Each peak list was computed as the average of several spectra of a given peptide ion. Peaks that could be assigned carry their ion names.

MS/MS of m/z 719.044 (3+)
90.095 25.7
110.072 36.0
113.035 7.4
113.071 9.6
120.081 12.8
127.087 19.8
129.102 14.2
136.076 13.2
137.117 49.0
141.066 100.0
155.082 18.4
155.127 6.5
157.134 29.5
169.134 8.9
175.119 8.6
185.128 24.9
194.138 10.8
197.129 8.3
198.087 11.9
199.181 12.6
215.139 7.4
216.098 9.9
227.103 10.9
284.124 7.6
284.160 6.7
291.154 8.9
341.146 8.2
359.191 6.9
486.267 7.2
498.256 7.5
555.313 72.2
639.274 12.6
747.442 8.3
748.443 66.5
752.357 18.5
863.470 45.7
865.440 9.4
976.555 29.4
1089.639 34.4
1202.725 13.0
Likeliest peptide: GMGPENT[Carbamidomethyl]LILIDGK[Carbamidomethyl]PVSSR[Carbamidomethyl]
Confidence in the match: unlikely, 30%
Alternative assignments: GM[Carbamidomethyl]GPENT[Carbamidomethyl]LILIDGKPVSSR[Carbamidomethyl] (unlikely, 15%); GDTRLVYQSLM[Oxidation]WSRLASR (unlikely, 15%); GMGPENT[Carbamidomethyl]LILID[Carbamidomethyl]GKPVSSR[Carbamidomethyl] (unlikely, 5%)

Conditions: The sample is from Escherichia coli. Fragmented by HCD.